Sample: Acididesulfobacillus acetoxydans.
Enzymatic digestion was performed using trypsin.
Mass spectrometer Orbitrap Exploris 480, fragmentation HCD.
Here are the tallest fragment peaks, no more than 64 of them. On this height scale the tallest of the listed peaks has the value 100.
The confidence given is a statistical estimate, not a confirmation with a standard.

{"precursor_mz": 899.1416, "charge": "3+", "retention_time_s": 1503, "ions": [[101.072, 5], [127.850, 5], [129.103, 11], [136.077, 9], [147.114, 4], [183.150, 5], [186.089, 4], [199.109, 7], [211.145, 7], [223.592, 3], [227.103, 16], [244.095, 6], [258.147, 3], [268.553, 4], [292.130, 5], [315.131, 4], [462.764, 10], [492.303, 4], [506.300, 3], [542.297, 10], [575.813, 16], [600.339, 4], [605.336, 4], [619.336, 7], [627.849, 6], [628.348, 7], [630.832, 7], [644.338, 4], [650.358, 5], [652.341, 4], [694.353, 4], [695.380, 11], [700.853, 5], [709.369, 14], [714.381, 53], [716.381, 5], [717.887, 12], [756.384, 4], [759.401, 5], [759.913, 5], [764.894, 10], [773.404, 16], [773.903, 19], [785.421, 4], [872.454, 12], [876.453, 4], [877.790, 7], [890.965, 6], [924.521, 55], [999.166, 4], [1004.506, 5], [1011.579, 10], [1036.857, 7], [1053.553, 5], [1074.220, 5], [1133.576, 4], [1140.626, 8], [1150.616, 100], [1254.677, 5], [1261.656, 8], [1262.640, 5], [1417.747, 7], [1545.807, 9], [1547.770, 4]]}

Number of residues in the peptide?
23 residues in total.

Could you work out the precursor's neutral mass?
2694.403 Da, found by subtracting 1.00728 from the m/z and multiplying the difference by 3.

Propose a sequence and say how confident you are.
ANEKVKDIIENYQPEPLPQDVQK
Match confidence: 99%

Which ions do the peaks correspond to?
1150.616 [y10] | 924.521 [y8] | 714.381 [y6] | 773.903 [b13(2+) M+1] | 773.404 [b13(2+)] | 575.813 [y10(2+)] | 227.103 [int PE] | 709.369 [b12(2+)] | 129.103 [y1-H2O] | 764.894 [b13-NH3(2+)] | 462.764 [y8(2+)] | 542.297 [b5] | 1011.579 [b9] | 136.077 [immonium Y] | 1545.807 [b13] | 1261.656 [y11-NH3] | 1140.626 [b10] | 211.145 [int PL] | 199.109 [int PE-CO] | 1417.747 [b12] | 630.832 [y11-H2O(2+)] | 628.348 [b11(2+) M+1] | 619.336 [b11-NH3(2+)] | 627.849 [b11(2+)] | 244.095 [int NE] | 1053.553 [y9] | 292.130 [int YQ] | 1254.677 [b11] | 1004.506 [y17-H2O(2+)] | 183.150 [int PL-CO] | 700.853 [b12-NH3(2+)] | 101.072 [immonium Q] | 650.358 [int PLPQDV] | 1133.576 [y10-NH3] | 315.131 [b3] | 186.089 [b2] | 785.421 [b7] | 147.114 [y1] | 258.147 [y2-NH3] | 506.300 [b9(2+)]

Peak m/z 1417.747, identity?
The ion observed at m/z 1417.747 is b12. It represents the first 12 residues (ANEKVKDIIENY), charge 1+.

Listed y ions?
y1, y6, y8, y9 and y10.